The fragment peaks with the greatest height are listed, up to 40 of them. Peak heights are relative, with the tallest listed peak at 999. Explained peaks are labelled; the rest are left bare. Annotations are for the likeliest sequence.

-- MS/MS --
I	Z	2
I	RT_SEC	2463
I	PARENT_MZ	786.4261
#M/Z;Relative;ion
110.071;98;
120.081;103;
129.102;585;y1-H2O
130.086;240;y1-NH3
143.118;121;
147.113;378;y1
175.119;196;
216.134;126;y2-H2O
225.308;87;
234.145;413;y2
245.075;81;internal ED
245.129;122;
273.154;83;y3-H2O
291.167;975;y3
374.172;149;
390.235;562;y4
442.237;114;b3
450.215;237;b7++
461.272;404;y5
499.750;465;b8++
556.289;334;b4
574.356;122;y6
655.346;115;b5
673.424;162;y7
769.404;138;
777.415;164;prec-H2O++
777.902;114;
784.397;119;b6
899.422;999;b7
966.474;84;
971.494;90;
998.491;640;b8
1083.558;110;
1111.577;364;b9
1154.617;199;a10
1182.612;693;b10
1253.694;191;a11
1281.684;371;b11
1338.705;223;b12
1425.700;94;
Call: (+57.02)-RVENVEDVLAVGSK, 55%; alternatively RVE(+57.02)NVEDVLAVGSK, 10%; alternatively something else, 35%

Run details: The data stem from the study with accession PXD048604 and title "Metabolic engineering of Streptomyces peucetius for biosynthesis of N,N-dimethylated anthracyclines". The sample was taken from Streptomyces peucetius subsp. caesius. Cleavage enzyme: trypsin. Instrument and fragmentation method: Q Exactive HF, HCD.